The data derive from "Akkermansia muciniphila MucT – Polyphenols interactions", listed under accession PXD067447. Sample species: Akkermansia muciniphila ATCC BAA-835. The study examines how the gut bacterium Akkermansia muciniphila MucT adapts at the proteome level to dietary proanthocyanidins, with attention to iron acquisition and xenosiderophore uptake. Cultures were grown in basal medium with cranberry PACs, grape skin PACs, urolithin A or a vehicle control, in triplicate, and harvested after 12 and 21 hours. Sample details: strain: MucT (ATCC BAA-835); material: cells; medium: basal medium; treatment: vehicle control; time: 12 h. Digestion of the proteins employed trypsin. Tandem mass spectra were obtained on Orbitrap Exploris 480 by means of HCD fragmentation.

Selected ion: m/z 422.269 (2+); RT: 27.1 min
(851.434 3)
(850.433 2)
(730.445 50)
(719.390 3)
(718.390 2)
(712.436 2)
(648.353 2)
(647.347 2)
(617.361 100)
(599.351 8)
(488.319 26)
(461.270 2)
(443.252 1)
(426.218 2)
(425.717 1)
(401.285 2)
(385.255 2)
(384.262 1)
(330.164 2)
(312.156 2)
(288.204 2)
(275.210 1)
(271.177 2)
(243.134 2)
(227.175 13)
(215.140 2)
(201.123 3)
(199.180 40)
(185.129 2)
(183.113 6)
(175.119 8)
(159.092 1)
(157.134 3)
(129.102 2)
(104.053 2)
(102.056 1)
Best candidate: ILESLIR - confident, 99%
PTMs: none
Matched intensity: 89%
Cleavages seen: 6 of 6
From protein: DNA polymerase III subunit alpha (Amuc_0374, B2UNA1)
Location: 895-901
Organism: Akkermansia muciniphila
Order not shown by the fragments: none
Peak annotations: 175.119 = y1 +R | 288.204 = y2 +I | 401.285 = y3 +L | 488.319 = y4 +S | 617.361 = y5 +E | 730.445 = y6 +L | 227.175 = b2 +IL | 443.252 = b4 +ES | 271.177 = y2-NH3 | 384.262 = y3-NH3 | 599.351 = y5-H2O | 712.436 = y6-H2O | 199.180 = a2 | 183.113 = internal SL-H2O | 201.123 = internal SL | 215.140 = internal LE-CO | 243.134 = internal LE | 312.156 = internal LES-H2O | 330.164 = internal LES | 102.056 = imm(E)